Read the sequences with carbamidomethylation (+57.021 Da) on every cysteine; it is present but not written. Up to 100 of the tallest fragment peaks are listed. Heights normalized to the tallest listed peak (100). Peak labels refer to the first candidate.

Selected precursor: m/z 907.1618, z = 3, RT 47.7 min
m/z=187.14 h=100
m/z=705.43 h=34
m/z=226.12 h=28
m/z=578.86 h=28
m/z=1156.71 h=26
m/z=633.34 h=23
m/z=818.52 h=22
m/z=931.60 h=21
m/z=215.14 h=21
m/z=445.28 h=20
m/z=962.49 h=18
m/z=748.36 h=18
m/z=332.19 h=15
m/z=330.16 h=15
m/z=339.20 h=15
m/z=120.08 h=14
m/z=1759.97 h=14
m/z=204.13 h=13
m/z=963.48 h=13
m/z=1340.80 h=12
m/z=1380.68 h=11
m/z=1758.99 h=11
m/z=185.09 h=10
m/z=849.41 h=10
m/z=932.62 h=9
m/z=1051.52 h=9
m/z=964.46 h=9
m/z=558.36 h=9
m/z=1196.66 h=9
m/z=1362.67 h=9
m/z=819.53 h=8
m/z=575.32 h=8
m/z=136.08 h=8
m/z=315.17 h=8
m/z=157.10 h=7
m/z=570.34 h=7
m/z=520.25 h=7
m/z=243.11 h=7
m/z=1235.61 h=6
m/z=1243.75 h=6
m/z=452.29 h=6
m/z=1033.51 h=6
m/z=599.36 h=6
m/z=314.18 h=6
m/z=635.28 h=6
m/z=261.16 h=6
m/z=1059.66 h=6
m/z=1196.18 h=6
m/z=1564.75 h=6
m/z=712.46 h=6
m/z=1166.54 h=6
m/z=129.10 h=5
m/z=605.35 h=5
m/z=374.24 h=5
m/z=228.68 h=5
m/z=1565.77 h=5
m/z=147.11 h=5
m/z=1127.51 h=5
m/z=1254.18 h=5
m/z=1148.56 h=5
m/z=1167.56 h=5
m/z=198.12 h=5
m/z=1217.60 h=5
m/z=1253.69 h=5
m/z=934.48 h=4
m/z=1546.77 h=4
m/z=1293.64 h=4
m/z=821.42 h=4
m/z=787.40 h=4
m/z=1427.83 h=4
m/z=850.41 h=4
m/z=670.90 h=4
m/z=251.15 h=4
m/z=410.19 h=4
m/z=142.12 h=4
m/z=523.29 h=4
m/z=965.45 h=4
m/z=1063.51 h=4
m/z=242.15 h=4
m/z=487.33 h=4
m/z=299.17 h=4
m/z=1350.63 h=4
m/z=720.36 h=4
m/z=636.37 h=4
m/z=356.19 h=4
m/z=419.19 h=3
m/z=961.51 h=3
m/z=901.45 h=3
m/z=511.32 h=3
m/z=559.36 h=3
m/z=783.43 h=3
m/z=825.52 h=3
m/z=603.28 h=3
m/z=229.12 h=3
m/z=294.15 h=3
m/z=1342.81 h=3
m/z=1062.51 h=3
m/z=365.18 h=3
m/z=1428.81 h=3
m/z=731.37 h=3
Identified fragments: 147.11 = y1 | 204.13 = y2 | 332.19 = y3 | 445.28 = y4 | 558.36 = y5 | 705.43 = y6 | 818.52 = y7 | 931.60 = y8 | 1059.66 = y9 | 1156.71 = y10 | 578.86 = y10++ | 1243.75 = y11 | 1340.80 = y12 | 670.90 = y12++ | 1427.83 = y13 | 1758.99 = y16 | 215.14 = b2 | 330.16 = b3 | 961.51 = b9 | 129.10 = y1-H2O | 314.18 = y3-H2O | 315.17 = y3-NH3 | 570.34 = y10-NH3++ | 1362.67 = b13-NH3 | 1546.77 = b15-NH3 | 187.14 = a2 | 157.10 = int(PS-CO) | 185.09 = int(PS) | 198.12 = int(PQ-CO) | 226.12 = int(PQ) | 229.12 = int(ID) | 242.15 = int(QL) | 251.15 = int(LH) | 261.16 = int(IF) | 299.17 = int(IQG) | 339.20 = int(PQL) | 374.24 = int(LIF) | 419.19 = int(PSFS) | 452.29 = int(PQLI) | 487.33 = int(LIFI) | 523.29 = int(PSPQL) | 603.28 = int(PSFSPS) | 636.37 = int(PSPQLI) | 120.08 = imm(F)
Top candidate: TIDPNGLHLPSFSPSPQLIFIIQGK (0.99)
Calculated monoisotopic mass: 2718.4745 Da; Matched intensity: 61%; Bond coverage: 16 of 24; Neutral mass: 2718.464 Da

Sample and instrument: The sample was digested using trypsin. Data were collected with HCD fragmentation on Q Exactive HF.